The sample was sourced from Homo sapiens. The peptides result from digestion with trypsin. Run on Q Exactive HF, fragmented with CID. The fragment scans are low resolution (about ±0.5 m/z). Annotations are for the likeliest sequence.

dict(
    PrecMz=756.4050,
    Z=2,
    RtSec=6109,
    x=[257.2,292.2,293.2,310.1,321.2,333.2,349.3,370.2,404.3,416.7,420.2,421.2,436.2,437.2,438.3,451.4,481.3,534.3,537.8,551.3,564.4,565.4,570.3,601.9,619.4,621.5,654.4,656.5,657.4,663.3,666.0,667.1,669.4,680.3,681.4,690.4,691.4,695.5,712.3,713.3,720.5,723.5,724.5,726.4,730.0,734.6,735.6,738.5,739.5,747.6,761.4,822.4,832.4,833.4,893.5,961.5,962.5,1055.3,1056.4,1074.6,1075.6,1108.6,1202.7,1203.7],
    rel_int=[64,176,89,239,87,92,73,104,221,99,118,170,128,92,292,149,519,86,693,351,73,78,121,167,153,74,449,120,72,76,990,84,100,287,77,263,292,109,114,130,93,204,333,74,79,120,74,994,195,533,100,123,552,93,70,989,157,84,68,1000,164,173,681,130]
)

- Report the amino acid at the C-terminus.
  Y (tyrosine).

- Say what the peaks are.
  310.1: y2
438.3: y3
551.3: y4
680.3: y5
822.4: y7
893.5: y8
1108.6: y10
404.3: b1
619.4: b3
690.4: b4
761.4: b5
832.4: b6
961.5: b7
1074.6: b8
1202.7: b9
292.2: y2-18
420.2: y3-18
421.2: y3-17
534.3: y4-17
663.3: y5-17
747.6: prec-18^2+
681.4: y5 13C
833.4: b6 13C
962.5: b7 13C
1075.6: b8 13C
1203.7: b9 13C

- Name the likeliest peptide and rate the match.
  [+304.2071]-VSQAAAELQQY (99%)

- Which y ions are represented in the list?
  y2, y3, y4, y5, y7, y8 and y10.

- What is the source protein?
  Guanine nucleotide-binding protein G(I)/G(S)/G(O) subunit gamma-10 (GNG10, P50151), residues 28 to 38.

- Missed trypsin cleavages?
  No missed cleavages.